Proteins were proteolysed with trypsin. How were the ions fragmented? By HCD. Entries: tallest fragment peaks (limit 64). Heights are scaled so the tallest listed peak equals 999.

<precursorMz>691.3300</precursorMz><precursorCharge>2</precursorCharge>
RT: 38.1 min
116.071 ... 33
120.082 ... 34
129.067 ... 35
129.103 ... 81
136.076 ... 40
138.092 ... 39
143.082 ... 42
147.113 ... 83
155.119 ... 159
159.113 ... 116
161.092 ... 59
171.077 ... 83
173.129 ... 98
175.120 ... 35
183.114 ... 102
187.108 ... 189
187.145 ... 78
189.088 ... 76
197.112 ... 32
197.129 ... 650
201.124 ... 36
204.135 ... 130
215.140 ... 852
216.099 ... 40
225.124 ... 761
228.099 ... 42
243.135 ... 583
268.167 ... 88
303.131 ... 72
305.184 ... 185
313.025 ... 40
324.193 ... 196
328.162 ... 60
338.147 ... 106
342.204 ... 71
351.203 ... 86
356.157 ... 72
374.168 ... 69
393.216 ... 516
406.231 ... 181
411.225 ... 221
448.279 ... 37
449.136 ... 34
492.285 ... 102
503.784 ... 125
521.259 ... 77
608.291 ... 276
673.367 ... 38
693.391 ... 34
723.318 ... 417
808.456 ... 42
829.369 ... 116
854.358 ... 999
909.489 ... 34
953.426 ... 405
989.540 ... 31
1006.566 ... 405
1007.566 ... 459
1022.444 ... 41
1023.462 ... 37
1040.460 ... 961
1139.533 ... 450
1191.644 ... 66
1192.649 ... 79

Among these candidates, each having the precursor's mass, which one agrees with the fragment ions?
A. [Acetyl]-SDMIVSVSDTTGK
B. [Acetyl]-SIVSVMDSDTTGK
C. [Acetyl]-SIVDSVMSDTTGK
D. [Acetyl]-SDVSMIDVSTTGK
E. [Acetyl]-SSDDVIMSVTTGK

B. The counts of b and y ions that match are 7 for A, 13 for B, 10 for C, 4 for D and 4 for E.

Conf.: very likely
Peaks accounted for:
147.113 → y1
204.135 → y2
305.184 → y3
406.231 → y4
521.259 → y5
608.291 → y6
723.318 → y7
854.358 → y8
953.426 → y9
1040.460 → y10
1139.533 → y11
243.135 → b2
342.204 → b3
129.103 → y1-H2O
187.108 → y2-NH3
1022.444 → y10-H2O
225.124 → b2-H2O
324.193 → b3-H2O
411.225 → b4-H2O
215.140 → a2
449.136 → MDSD internal